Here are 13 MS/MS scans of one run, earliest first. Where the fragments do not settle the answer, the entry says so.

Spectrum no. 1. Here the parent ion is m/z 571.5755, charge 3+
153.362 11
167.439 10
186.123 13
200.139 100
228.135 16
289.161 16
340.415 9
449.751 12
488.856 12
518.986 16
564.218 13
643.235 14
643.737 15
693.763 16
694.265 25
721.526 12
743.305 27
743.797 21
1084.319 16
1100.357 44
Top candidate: NLVTK[Carbamidomethyl]SEC[Carbamidomethyl]C[Carbamidomethyl]C[Carbamidomethyl]DGGR, 40% / anything else, 60%
Measured neutral mass: 1711.705 Da
Matched peaks:
y3: 289.161
y5: 564.218
y9: 1100.357
y10^2: 643.235
y11^2: 693.763
y12^2: 743.305
b2: 228.135
a2: 200.139
y10^2 M+1: 643.737
y11^2 M+1: 694.265

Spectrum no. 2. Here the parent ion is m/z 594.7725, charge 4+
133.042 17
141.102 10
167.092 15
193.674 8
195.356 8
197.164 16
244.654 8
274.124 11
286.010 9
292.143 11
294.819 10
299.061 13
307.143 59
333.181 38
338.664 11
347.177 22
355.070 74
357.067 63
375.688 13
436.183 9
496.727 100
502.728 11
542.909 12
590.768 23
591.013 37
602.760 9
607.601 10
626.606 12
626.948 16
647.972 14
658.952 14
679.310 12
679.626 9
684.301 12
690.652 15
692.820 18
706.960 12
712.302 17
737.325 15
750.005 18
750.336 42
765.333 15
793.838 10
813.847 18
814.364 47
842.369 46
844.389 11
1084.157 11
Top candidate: no reliable match
Measured neutral mass: 2375.061 Da

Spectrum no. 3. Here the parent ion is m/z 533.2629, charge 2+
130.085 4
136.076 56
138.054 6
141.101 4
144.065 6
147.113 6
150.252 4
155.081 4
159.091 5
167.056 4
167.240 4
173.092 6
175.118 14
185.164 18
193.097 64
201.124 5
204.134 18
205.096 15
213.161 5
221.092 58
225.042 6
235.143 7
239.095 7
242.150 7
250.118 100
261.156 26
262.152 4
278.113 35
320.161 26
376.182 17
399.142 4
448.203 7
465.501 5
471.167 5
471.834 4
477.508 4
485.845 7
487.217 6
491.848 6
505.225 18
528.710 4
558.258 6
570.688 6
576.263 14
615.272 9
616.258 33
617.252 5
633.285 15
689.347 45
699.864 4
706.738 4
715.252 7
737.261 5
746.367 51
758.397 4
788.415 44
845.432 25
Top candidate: GYVLQED[Carbamidomethyl]GK, 60% / GYVLQEDGK[Carbamidomethyl], 15% / anything else, 25%
The fragments leave the site open.
Measured neutral mass: 1064.511 Da
Matched peaks (best match):
y1: 147.113
y2: 204.134
y3: 376.182
y4: 505.225
y5: 633.285
y6: 746.367
y7: 845.432
b2: 221.092
b3: 320.161
y1-NH3: 130.085
y4-H2O: 487.217
y5-H2O: 615.272
y5-NH3: 616.258
a2: 193.097
int VL-CO: 185.164
int VL: 213.161
int LQ: 242.150
imm Y: 136.076

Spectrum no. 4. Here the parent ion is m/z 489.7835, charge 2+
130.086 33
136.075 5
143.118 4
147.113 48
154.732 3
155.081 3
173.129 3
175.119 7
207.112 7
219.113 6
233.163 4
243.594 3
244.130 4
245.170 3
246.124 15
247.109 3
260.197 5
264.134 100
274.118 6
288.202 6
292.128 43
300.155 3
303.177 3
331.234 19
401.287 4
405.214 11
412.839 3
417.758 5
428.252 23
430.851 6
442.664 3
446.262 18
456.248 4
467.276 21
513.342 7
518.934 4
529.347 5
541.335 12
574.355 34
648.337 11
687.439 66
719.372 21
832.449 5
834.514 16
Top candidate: [Carbamidomethyl]-SFIKDALK, 85% / anything else, 15%
Mods: carbamidomethylation on the N-terminus; Elemental formula: C45H75N11O13; Backbone bonds with an ion: 7 of 7; Measured neutral mass: 977.552 Da; Order not fixed by the main ion series: none
Matched peaks:
y1: 147.113
y2: 260.197
y3: 331.234
y4: 446.262
y5: 574.355
y6: 687.439
y7: 834.514
y7^2: 417.758
b2: 292.128
b3: 405.214
b5: 648.337
b6: 719.372
b7: 832.449
y1-NH3: 130.086
y4-H2O: 428.252
b2-H2O: 274.118
a2: 264.134
int KD: 244.130
int DAL: 300.155

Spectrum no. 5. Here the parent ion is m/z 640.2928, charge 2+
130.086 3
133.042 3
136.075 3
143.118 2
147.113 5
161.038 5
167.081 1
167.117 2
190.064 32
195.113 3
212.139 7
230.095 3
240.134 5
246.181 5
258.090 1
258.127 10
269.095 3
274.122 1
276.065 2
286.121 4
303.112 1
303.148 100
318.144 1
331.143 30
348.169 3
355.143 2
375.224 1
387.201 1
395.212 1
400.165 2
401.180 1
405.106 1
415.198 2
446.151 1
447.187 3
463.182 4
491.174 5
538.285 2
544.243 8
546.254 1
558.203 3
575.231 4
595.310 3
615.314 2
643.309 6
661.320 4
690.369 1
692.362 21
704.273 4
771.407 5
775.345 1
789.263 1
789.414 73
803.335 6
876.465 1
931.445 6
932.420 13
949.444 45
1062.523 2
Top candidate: [Carbamidomethyl]-C[Carbamidomethyl]IC[Carbamidomethyl]PPGYEVK, 70% / anything else, 30%
Measured neutral mass: 1278.571 Da
Matched peaks:
y1: 147.113
y2: 246.181
y3: 375.224
y4: 538.285
y5: 595.310
y6: 692.362
y7: 789.414
y7^2: 395.212
y8: 949.444
y9: 1062.523
b2: 331.143
b3: 491.174
y1-NH3: 130.086
y7-H2O: 771.407
y8-NH3: 932.420
a1: 190.064
a2: 303.148
a3: 463.182
int PP-CO: 167.117
int PP: 195.113
int C[Carbamidomethyl]P-CO: 230.095
int C[Carbamidomethyl]P: 258.090
int IC[Carbamidomethyl]: 274.122
int PGY: 318.144
int C[Carbamidomethyl]PP: 355.143
int PPGY: 415.198
int PGYE: 447.187
int PPGYE: 544.243
int PGYEV: 546.254
int PPGYEV: 643.309
imm C(cam): 133.042
imm Y: 136.075

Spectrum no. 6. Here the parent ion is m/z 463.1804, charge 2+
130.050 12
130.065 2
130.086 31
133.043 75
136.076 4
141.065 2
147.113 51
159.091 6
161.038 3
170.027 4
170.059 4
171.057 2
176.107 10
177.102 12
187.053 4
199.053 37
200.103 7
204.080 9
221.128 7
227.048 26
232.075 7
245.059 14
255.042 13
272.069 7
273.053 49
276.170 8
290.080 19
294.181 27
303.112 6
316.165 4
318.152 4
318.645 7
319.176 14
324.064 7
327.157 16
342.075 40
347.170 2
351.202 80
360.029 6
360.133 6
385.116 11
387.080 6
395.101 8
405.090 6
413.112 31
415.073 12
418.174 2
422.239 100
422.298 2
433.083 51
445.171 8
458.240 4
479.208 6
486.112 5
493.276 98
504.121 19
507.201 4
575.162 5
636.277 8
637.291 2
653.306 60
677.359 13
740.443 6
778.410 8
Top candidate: C[Pyro-carbamidomethyl]EC[Carbamidomethyl]AAGFK, 75% / anything else, 25%
Measured neutral mass: 924.346 Da
Matched peaks:
y1: 147.113
y2: 294.181
y3: 351.202
y4: 422.239
y5: 493.276
y6: 653.306
y6^2: 327.157
b2: 273.053
b3: 433.083
b4: 504.121
b5: 575.162
y1-NH3: 130.086
y2-H2O: 276.170
y6-NH3: 636.277
y6-NH3^2: 318.645
b2-H2O: 255.042
b3-H2O: 415.073
b4-H2O: 486.112
a2: 245.059
a3: 405.090
int AAG: 200.103
int C[Carbamidomethyl]A-CO: 204.080
int C[Carbamidomethyl]A: 232.075
int EC[Carbamidomethyl]-H2O: 272.069
int EC[Carbamidomethyl]: 290.080
int C[Carbamidomethyl]AA: 303.112
int AAGF: 347.170
int C[Carbamidomethyl]AAG: 360.133
imm C(cam): 133.043

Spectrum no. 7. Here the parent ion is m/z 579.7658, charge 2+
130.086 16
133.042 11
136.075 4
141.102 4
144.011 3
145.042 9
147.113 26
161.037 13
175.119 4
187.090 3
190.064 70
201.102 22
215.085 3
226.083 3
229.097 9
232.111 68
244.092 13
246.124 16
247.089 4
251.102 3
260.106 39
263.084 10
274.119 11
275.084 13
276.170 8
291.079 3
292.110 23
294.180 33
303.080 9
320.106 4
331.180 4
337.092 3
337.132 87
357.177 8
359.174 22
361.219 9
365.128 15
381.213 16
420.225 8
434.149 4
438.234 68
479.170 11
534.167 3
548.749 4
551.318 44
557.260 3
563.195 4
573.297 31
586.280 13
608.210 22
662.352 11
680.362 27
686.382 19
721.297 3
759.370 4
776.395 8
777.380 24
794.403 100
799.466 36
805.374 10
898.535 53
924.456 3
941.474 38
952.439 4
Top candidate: [Carbamidomethyl]-C[Carbamidomethyl]FNEIGSFK, 75% / anything else, 25%
Measured neutral mass: 1157.517 Da
Matched peaks:
y1: 147.113
y2: 294.180
y3: 381.213
y4: 438.234
y5: 551.318
y6: 680.362
y7: 794.403
y8: 941.474
b2: 365.128
b3: 479.170
b4: 608.210
b5: 721.297
y1-NH3: 130.086
y2-H2O: 276.170
y4-H2O: 420.225
y6-H2O: 662.352
y7-H2O: 776.395
y7-NH3: 777.380
a1: 190.064
a2: 337.132
int NE-H2O: 226.083
int NE: 244.092
int NEI: 357.177
imm C(cam): 133.042

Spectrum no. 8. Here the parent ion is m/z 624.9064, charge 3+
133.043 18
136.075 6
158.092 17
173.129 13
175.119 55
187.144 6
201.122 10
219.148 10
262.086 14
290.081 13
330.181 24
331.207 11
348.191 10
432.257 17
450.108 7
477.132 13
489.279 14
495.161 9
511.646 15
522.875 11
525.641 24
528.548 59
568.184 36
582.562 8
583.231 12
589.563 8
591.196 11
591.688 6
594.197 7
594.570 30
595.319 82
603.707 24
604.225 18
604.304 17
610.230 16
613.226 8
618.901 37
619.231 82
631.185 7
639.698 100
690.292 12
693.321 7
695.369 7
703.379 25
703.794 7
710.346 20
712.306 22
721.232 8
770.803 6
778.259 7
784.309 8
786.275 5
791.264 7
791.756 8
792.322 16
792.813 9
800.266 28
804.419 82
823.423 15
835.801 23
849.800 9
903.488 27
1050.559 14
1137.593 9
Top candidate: no reliable match
Measured neutral mass: 1871.697 Da

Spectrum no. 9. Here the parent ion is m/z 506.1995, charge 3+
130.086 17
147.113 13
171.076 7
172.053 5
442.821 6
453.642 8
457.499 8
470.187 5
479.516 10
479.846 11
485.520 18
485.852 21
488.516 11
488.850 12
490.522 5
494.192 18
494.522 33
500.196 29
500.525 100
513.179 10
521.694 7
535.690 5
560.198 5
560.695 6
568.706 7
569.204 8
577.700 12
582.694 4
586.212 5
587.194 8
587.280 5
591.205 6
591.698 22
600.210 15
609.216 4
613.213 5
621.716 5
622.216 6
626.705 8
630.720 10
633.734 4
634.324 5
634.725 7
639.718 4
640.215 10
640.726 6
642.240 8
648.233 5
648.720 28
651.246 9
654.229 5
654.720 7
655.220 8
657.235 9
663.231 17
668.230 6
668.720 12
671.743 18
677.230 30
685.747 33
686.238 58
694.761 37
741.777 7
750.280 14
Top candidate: no peptide assigned
Measured neutral mass: 1515.577 Da

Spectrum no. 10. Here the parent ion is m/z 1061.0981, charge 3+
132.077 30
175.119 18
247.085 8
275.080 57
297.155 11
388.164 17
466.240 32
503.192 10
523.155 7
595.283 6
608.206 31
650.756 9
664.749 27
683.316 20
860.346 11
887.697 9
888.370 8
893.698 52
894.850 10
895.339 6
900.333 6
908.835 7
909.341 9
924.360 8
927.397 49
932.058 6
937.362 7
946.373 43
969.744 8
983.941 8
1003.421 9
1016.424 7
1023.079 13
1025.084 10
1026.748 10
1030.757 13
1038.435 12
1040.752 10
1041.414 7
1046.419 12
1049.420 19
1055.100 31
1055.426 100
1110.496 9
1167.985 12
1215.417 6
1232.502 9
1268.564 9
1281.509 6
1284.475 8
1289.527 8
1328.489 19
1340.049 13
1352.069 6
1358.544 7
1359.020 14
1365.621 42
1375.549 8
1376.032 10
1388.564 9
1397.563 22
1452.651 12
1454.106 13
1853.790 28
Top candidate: unknown
Measured neutral mass: 3180.272 Da

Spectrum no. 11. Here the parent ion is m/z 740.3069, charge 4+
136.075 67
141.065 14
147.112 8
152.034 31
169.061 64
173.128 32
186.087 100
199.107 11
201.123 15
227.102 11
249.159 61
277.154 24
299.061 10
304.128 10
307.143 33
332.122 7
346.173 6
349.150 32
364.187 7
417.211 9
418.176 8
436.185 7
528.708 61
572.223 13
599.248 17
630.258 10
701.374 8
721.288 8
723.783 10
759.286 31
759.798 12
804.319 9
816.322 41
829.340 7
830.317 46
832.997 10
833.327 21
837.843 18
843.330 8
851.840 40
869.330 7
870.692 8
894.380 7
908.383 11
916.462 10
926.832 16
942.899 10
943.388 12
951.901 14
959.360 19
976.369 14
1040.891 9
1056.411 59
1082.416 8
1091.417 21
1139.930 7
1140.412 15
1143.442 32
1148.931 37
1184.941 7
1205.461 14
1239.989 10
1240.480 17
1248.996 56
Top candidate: GQYLSLDTEVDEENALSPEAC[Carbamidomethyl]YEC[Carbamidomethyl]K and a calcium ion in place of two protons (+37.947 Da), position not fixed by the fragments, 90%
Measured neutral mass: 2957.198 Da
Matched peaks:
y1: 147.112
y2: 307.143
y3: 436.185
y4: 599.248
y5: 759.286
y6: 830.317
y7: 959.360
y8: 1056.411
y8^2: 528.708
y9: 1143.442
y9^2: 572.223
y15^2: 926.832
y16^2: 976.369
y17^2: 1040.891
y18^2: 1091.417
y19^2: 1148.931
y20^2: 1205.461
y21^2: 1248.996
b2: 186.087
b3: 349.150
y3-H2O: 418.176
y18-H2O^2: 1082.416
y19-H2O^2: 1139.930
y19-NH3^2: 1140.412
y21-H2O^2: 1239.989
y21-NH3^2: 1240.480
b2-NH3: 169.061
b3-NH3: 332.122
int LS-CO: 173.128
int PE-CO: 199.107
int LS: 201.123
int PE: 227.102
int YL-CO: 249.159
int YL: 277.154
int YLS-H2O: 346.173
int YLS: 364.187
imm Y: 136.075

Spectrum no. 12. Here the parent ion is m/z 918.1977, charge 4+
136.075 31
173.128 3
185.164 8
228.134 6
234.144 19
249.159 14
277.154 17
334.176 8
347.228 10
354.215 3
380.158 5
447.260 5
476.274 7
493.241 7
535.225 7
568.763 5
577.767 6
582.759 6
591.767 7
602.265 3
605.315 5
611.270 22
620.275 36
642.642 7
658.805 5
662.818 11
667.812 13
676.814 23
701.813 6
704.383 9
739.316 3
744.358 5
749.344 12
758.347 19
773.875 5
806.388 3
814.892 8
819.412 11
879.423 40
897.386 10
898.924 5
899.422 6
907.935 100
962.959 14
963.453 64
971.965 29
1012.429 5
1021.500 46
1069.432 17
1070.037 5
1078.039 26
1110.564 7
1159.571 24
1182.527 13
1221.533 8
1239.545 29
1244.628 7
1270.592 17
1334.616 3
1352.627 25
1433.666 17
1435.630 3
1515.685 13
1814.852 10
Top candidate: unidentified
Measured neutral mass: 3668.762 Da

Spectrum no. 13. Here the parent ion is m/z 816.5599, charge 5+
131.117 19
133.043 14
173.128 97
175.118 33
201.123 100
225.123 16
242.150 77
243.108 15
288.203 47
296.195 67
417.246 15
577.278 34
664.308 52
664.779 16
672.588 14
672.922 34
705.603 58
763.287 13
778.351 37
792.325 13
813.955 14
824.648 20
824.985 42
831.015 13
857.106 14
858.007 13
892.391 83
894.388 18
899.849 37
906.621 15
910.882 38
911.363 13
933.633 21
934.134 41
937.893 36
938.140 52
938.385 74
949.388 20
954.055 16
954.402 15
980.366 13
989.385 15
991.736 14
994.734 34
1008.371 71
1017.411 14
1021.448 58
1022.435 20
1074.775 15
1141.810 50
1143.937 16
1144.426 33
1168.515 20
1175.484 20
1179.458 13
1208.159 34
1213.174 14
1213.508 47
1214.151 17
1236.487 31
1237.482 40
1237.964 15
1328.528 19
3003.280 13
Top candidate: LSLQNTAEIQHC[Carbamidomethyl]LVNAGDVGC[Carbamidomethyl]GVFEC[Carbamidomethyl]FENNSC[Carbamidomethyl]EIR plus a potassium ion in place of a proton (+37.956 Da), site not determined, 90%
Measured neutral mass: 4077.763 Da
Matched peaks:
y1: 175.118
y2: 288.203
y3: 417.246
y4: 577.278
y5: 664.308
y6: 778.351
y7: 892.391
y8: 1021.448
y9: 1168.515
y10: 1328.528
y10^2: 664.779
y14^2: 899.849
y16^2: 1008.371
y19^2: 1143.937
y20^2: 1179.458
y21^2: 1236.487
y27^3: 1074.775
y31^3: 1213.174
b2: 201.123
b3-H2O: 296.195
a2: 173.128
int LQ: 242.150
int QN: 243.108
imm C(cam): 133.043
y31^3 M+1: 1213.508

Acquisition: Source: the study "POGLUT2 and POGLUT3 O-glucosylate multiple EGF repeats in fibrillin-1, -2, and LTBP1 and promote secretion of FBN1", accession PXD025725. Material from Homo sapiens was analysed. Conditions of this sample: strain: HEK293T; material: recombinant protein purified from conditioned medium; genotype: wild type; protein: FBN2 C-terminal fragment. The peptides come from proteins digested with trypsin. Instrument = Q Exactive; fragmentation = HCD.